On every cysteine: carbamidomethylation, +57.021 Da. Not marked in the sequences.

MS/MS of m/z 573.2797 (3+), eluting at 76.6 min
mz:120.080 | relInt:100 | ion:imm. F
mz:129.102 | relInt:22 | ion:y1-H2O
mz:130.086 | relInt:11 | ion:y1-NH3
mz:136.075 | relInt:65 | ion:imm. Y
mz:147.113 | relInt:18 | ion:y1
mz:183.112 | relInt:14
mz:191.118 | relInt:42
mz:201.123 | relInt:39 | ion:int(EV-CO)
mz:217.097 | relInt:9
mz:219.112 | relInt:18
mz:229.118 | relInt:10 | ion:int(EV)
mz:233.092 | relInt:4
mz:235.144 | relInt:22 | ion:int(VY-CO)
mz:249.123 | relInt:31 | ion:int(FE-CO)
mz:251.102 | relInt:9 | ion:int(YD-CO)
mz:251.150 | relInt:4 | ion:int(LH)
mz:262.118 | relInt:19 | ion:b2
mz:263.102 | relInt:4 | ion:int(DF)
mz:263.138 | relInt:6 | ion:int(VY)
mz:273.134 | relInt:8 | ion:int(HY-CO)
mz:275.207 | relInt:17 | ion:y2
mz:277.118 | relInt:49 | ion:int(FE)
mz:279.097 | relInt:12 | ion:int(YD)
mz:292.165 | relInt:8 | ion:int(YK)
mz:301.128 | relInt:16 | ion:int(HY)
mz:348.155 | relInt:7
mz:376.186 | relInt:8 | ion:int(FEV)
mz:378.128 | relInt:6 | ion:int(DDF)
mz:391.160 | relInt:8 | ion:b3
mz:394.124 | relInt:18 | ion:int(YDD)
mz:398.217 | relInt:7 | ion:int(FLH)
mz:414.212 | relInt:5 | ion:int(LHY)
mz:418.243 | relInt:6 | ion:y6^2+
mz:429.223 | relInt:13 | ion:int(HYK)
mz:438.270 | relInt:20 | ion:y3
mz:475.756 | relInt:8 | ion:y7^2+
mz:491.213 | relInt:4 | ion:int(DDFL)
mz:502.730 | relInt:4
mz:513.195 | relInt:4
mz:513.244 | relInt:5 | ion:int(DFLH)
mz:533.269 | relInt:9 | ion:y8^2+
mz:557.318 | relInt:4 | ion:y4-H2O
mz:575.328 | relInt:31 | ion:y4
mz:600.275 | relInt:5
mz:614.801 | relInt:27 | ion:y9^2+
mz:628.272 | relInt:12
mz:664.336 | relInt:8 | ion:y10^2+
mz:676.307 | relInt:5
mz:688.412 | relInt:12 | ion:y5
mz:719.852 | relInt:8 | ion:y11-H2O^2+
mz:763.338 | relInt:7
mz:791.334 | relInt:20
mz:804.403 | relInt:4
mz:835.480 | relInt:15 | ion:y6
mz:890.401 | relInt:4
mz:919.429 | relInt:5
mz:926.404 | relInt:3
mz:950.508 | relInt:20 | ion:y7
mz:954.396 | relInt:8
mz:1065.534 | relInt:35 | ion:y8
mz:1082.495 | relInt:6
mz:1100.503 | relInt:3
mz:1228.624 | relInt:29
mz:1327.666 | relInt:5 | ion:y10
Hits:
1) (+43.01)-AFEVYDDFLHYKK: confident
Modified residues: carbamylation on the N-terminus; Elemental formula: C82H112N18O23; Monoisotopic mass: 1716.8148 Da; Precursor mass error: +1.5 ppm; Matched intensity: 78%; From protein: Dipeptidyl peptidase 1 (CTSC, P53634); Location: 373-385; Species: Homo sapiens; Neutral mass: 1716.817 Da

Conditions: The material is from Homo sapiens. Fragmented by HCD.